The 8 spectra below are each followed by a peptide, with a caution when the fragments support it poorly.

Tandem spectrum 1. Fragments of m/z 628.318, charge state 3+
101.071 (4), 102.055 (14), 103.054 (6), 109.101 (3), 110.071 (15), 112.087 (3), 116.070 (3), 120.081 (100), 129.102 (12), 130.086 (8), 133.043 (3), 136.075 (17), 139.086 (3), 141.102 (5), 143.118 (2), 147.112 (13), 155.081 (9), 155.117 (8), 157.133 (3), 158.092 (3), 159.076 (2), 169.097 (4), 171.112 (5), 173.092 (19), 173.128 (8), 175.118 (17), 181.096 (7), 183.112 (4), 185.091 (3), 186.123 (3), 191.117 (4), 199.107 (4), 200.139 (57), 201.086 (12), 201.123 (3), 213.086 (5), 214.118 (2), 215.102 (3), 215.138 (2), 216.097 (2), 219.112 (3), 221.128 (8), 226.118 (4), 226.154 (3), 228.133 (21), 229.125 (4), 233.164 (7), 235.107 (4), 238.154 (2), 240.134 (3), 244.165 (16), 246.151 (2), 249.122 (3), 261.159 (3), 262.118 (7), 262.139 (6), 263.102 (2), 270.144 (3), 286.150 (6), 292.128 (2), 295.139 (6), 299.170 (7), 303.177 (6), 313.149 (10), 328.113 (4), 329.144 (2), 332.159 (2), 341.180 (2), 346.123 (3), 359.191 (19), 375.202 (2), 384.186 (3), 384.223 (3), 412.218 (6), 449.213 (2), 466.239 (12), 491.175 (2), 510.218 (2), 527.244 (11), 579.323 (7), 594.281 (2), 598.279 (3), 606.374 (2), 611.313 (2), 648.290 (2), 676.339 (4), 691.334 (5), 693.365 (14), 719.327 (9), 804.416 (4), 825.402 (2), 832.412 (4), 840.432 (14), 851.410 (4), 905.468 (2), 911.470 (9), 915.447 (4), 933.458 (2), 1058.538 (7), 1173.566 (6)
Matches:
1. (cam)-GLAPTNVDFAFNLYQR 70%
Assigned peaks:
imm(Q): 101.071
imm(R-NH3): 112.087
imm(F): 120.081
imm(Y): 136.075
internal AP-CO: 141.102
y1-NH3: 158.092
internal AP: 169.097
internal PT-CO: 171.112
y1: 175.118
internal PT-H2O: 181.096
internal NV-CO: 186.123
internal FA-CO: 191.117
internal PT: 199.107
a2: 200.139
internal NV: 214.118
internal VD: 215.102
internal TN: 216.097
internal FA: 219.112
b2: 228.133
internal DF-CO: 235.107
internal FN: 262.118
internal DF: 263.102
internal APT: 270.144
y2-NH3: 286.150
internal YQ: 292.128
internal PTN-H2O: 295.139
b3: 299.170
y2: 303.177
internal PTN: 313.149
internal NVD: 329.144
internal FNL: 375.202
internal APTN: 384.186
internal PTNV: 412.218
y3-NH3: 449.213
y3: 466.239
internal PTNVD: 527.244
y4: 579.323
b6-NH3: 594.281
b6: 611.313
y5-NH3: 676.339
y5: 693.365
b8: 825.402
y6: 840.432
y7: 911.470
y8: 1058.538
y9: 1173.566

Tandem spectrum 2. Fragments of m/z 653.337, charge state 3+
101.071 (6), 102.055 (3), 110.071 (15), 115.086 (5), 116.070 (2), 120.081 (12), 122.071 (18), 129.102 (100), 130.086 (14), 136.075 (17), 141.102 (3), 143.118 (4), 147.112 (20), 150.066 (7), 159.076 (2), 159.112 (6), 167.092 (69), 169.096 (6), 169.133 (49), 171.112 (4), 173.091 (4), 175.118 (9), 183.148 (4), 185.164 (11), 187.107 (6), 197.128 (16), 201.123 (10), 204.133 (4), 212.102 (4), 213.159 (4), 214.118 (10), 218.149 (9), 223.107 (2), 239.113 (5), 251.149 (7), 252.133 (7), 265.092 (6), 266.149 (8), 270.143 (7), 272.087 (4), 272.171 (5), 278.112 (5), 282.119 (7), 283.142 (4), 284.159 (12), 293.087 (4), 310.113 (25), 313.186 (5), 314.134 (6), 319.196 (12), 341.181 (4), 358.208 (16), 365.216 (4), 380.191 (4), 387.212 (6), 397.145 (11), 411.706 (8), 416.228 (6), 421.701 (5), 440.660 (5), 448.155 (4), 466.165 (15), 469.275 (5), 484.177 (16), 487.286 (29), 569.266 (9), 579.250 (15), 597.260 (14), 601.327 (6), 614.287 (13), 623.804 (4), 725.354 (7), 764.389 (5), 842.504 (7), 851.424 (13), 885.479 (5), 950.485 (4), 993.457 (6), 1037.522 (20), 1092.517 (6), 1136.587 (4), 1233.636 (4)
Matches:
1. (cam)-HDSSLKPVSVSYNPATAK 70%
2. H(cam)DSSLKPVSVSYNPATAK 5%
The peaks do not settle the modification site.
Assigned peaks for the first candidate:
imm(H): 110.071
y1-H2O: 129.102
y1-NH3: 130.086
imm(Y): 136.075
internal PA-CO: 141.102
y1: 147.112
a1: 167.092
internal PA: 169.096
internal PV-CO: 169.133
internal AT: 173.091
y4-NH3²⁺: 187.107
internal PV: 197.128
y2-NH3: 201.123
internal NP: 212.102
y2: 218.149
internal PAT-H2O: 252.133
internal PVS-H2O: 266.149
internal PAT: 270.143
internal YN: 278.112
a2: 282.119
internal PVS: 284.159
b2: 310.113
y3: 319.196
internal PATA: 341.181
b3: 397.145
b7²⁺: 411.706
b4-H2O: 466.165
y5-H2O: 469.275
b4: 484.177
y5: 487.286
a5: 569.266
b5-H2O: 579.250
b5: 597.260
y6: 601.327
b6: 725.354
y7: 764.389
y8: 851.424
y9: 950.485
y10: 1037.522
y11: 1136.587
y12: 1233.636

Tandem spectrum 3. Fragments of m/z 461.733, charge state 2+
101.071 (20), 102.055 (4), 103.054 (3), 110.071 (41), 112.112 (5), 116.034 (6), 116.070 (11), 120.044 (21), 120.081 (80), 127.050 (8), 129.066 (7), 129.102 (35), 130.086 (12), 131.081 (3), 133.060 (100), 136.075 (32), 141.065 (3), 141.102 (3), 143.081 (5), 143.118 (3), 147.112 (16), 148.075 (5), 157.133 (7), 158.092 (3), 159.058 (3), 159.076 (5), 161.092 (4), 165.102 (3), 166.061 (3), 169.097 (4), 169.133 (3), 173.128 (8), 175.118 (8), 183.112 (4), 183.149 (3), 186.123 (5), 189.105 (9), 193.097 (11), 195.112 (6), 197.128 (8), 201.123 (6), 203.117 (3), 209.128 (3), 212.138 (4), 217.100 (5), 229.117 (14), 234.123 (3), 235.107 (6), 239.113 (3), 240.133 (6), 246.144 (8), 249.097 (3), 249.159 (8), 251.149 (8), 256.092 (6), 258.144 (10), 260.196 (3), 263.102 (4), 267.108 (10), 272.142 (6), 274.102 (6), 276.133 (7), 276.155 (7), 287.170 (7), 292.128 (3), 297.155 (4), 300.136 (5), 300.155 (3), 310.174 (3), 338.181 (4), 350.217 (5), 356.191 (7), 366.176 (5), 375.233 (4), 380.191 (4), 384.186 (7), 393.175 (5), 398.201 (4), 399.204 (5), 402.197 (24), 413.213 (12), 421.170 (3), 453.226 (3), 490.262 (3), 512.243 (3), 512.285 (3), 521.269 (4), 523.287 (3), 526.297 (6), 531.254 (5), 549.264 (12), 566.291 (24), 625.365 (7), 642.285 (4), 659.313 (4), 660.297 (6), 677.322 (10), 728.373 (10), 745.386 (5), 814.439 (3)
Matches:
1. KGTDFQLN 99%
Monoisotopic mass: 921.4556 Da
Cleavage: one end was not made by the enzyme
Stretches of unproven order: K1-G2
Assigned peaks:
imm(Q): 101.071
y1-NH3: 116.034
imm(F): 120.081
y1: 133.060
b2-NH3: 169.097
b2: 186.123
y2-NH3: 229.117
y2: 246.144
internal GTD-H2O: 256.092
internal GTD: 274.102
b3: 287.170
y3-H2O: 356.191
b4-H2O: 384.186
b4: 402.197
internal GTDF: 421.170
y4: 521.269
b5-H2O: 531.254
b5: 549.264
b6-H2O: 659.313
b6-NH3: 660.297
b6: 677.322

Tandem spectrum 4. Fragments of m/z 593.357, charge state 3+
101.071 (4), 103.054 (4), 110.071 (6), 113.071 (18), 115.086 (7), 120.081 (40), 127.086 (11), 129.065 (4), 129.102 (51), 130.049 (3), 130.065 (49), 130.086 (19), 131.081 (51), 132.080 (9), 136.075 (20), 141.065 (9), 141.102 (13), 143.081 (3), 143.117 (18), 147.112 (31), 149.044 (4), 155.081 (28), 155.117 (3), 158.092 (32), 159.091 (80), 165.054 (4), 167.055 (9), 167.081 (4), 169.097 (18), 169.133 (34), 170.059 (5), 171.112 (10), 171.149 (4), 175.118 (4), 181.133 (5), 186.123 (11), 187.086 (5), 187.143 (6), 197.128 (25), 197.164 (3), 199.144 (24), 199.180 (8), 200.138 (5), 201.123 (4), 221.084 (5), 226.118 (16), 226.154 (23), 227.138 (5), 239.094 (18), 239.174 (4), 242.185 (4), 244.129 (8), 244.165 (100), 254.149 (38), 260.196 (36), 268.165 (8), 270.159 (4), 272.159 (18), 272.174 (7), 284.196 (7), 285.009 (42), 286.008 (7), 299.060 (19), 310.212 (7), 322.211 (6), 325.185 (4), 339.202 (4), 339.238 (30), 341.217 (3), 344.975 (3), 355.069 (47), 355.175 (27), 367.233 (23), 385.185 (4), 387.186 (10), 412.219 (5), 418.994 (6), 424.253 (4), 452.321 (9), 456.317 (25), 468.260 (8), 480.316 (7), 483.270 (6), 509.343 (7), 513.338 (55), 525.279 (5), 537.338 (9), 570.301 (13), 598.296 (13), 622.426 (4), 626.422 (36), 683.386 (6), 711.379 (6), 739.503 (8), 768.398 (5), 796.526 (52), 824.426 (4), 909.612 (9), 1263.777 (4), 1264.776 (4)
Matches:
1. (cam)-TIDKPAWLGLLGPVIK 75%
Assigned peaks:
y1-H2O: 129.102
y1-NH3: 130.086
a1: 131.081
y1: 147.112
imm(W): 159.091
y2-H2O: 242.185
a2: 244.165
b2-H2O: 254.149
y2: 260.196
internal LGP: 268.165
b2: 272.159
internal LGL: 284.196
internal PVI: 310.212
internal GLLG: 341.217
internal PAW: 355.175
internal LGPV: 367.233
b3: 387.186
internal DKPA: 412.219
y4: 456.317
internal PAWL: 468.260
internal KPAW: 483.270
y5: 513.338
internal PAWLG: 525.279
y6: 626.422
y7: 739.503
y8: 796.526
y9: 909.612
y12: 1263.777
y12 isotope: 1264.776

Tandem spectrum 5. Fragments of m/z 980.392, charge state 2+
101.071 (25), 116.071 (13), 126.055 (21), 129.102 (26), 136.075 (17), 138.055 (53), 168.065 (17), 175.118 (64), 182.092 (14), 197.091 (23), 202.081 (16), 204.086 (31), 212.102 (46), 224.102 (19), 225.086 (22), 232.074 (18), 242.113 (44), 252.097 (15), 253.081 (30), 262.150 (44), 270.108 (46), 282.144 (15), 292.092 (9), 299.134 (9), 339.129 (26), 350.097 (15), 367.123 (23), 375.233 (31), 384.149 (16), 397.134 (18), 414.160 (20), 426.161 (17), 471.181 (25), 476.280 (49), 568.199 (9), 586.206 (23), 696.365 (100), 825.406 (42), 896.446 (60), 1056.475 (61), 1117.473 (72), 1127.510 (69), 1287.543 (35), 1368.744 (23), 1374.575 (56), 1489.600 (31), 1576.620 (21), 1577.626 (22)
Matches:
1. (cam)-DPNSDSC(cam)AC(cam)AEGYTLSR 50%
2. D(cam)PNSDSC(cam)AC(cam)AEGYTLSR 20%
The peaks do not settle the modification site.
Assigned peaks for the first candidate:
imm(Y): 136.075
y1: 175.118
internal NS: 202.081
internal PN: 212.102
internal C(cam)A: 232.074
a2: 242.113
b2-H2O: 252.097
y2: 262.150
b2: 270.108
internal PNS: 299.134
b3-NH3: 367.123
y3: 375.233
b3: 384.149
internal PNSD: 414.160
b4: 471.181
y4: 476.280
b5-H2O: 568.199
b5: 586.206
y6: 696.365
y7: 825.406
y8: 896.446
y9: 1056.475
y10: 1127.510
y11: 1287.543
y12: 1374.575
y13: 1489.600
y14: 1576.620
y14 isotope: 1577.626

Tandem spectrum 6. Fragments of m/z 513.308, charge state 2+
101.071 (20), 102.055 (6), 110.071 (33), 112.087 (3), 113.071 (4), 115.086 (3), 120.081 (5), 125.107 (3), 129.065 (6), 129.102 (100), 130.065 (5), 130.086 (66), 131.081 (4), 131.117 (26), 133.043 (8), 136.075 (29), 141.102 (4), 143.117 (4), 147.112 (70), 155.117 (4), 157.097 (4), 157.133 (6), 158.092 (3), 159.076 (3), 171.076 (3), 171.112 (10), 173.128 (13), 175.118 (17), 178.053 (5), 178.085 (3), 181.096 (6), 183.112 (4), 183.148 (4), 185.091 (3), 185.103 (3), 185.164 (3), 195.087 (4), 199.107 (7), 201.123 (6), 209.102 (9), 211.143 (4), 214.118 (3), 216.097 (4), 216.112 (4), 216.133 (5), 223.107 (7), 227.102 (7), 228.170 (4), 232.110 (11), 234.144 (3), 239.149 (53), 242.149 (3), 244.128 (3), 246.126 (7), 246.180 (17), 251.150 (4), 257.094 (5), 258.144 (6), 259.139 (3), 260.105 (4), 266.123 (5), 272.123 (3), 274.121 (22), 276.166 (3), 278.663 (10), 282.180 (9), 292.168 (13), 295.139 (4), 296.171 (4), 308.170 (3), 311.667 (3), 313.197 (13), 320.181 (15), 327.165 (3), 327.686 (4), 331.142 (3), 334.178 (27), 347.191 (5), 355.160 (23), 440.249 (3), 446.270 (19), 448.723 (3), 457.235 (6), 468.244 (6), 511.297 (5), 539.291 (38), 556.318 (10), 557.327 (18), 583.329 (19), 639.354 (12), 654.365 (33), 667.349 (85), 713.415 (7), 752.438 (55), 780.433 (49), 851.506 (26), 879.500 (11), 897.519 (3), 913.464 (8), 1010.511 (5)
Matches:
1. (cam)-VRPEQLVK 85%
Monoisotopic mass: 1024.6029 Da
Stretches of unproven order: P3-E4
Assigned peaks:
imm(Q): 101.071
imm(E): 102.055
imm(R-NH3): 112.087
a1: 129.102
y1-NH3: 130.086
y1: 147.112
b1: 157.097
internal PE-CO: 199.107
internal PE: 227.102
y2-H2O: 228.170
internal QL: 242.149
y2: 246.180
b2-NH3: 296.171
b2: 313.197
b5²⁺: 334.178
internal PEQ: 355.160
b7²⁺: 440.249
internal PEQL: 468.244
a4: 511.297
b4: 539.291
a5: 639.354
b5: 667.349
y6: 713.415
a6: 752.438
b6: 780.433
y7-H2O: 851.506
b7: 879.500

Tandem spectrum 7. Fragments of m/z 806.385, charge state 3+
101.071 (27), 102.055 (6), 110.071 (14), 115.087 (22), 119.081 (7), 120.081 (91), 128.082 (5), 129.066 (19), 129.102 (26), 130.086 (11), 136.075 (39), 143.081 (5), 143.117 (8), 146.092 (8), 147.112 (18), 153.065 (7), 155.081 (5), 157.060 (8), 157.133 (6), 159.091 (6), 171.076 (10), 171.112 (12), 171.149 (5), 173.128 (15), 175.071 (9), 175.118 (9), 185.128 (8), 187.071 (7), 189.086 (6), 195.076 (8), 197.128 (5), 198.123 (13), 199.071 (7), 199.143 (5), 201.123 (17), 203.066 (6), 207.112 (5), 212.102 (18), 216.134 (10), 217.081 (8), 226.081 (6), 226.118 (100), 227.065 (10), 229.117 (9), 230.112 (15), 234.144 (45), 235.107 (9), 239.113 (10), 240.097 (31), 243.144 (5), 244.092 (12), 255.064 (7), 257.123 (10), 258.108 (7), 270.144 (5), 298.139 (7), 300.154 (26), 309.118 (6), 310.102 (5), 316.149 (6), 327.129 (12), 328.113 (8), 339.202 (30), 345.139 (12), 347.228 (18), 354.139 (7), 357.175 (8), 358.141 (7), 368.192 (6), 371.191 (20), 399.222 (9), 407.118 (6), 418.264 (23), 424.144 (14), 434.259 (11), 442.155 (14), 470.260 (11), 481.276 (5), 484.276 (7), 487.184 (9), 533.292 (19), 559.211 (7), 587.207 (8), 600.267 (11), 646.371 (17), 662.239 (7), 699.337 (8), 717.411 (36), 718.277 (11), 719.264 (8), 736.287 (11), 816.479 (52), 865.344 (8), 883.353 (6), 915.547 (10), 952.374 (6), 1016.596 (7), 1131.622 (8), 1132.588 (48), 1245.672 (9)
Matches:
1. QQN(deam)SYGGFSSTQDTVVALDALSK 90%
Monoisotopic mass: 2416.1394 Da
Stretches of unproven order: N3-G7, S9-Q12
Assigned peaks:
a1: 101.071
imm(F): 120.081
y1-H2O: 129.102
y1-NH3: 130.086
imm(Y): 136.075
internal VA-CO: 143.117
y1: 147.112
internal SS-H2O: 157.060
internal AL-CO: 157.133
internal ST-H2O: 171.076
internal VA: 171.112
internal VV-CO: 171.149
internal SS: 175.071
internal AL: 185.128
internal DA: 187.071
internal ST: 189.086
internal DT-H2O: 199.071
internal VV: 199.143
y4-NH3²⁺: 201.123
internal N(deam)S: 203.066
internal FS-CO: 207.112
internal TQ-H2O: 212.102
y2-H2O: 216.134
internal DT: 217.081
internal LD: 229.117
internal TQ: 230.112
y2: 234.144
internal FS: 235.107
b2-H2O: 239.113
b2-NH3: 240.097
internal QN(deam): 244.092
b2: 257.123
internal DTV-H2O: 298.139
internal ALD: 300.154
internal DTV: 316.149
internal TQD-H2O: 327.129
internal TQD: 345.139
y3: 347.228
b3-H2O: 354.139
internal ALDA: 371.191
internal VALD: 399.222
y4: 418.264
b4-NH3: 442.155
y5: 533.292
y6: 646.371
b6-NH3: 662.239
y7: 717.411
b7-H2O: 718.277
b7-NH3: 719.264
b7: 736.287
y8: 816.479
b8-H2O: 865.344
b8: 883.353
y9: 915.547
b9-H2O: 952.374
y10: 1016.596
y11: 1131.622

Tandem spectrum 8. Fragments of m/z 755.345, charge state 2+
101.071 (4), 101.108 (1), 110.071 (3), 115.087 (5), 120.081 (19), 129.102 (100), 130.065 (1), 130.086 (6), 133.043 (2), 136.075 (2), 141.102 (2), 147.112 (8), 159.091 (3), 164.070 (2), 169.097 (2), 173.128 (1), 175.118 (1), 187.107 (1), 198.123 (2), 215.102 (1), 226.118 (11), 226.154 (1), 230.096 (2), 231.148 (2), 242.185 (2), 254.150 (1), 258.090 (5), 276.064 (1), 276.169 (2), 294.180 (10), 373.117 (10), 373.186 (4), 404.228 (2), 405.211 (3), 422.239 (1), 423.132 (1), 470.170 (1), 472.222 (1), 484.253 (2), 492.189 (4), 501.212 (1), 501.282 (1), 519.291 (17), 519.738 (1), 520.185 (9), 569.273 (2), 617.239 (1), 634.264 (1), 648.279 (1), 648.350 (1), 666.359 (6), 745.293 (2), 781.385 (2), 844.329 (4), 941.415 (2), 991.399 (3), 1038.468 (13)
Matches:
1. C(pyrocam)SLKPC(cam)DFPQFK 70%
Assigned peaks:
imm(Q): 101.071
imm(K): 101.108
imm(F): 120.081
y1-H2O: 129.102
y1-NH3: 130.086
imm(C(cam)): 133.043
y1: 147.112
y2-H2O: 276.169
y2: 294.180
internal PC(cam)D: 373.117
internal FPQ: 373.186
y3-H2O: 404.228
y3-NH3: 405.211
y3: 422.239
internal C(cam)DF: 423.132
b4: 472.222
internal KPC(cam)D: 501.212
y4-H2O: 501.282
y4: 519.291
y8²⁺: 519.738
internal PC(cam)DF: 520.185
b5: 569.273
internal PC(cam)DFP: 617.239
y5: 666.359
internal PC(cam)DFPQ: 745.293
y6: 781.385
b7: 844.329
y7: 941.415
b8: 991.399
y8: 1038.468

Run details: Biological source: Rattus norvegicus. The study defines the protein composition of scent marks deposited by female rats and compares it with voided urine and clitoral gland extracts to identify the tissue origin of scent proteins. Samples come from Brown Norway and Wistar Han laboratory females and from wild-caught females, and were analysed by label-free quantitative proteomics. Peptides were produced with trypsin as the protease.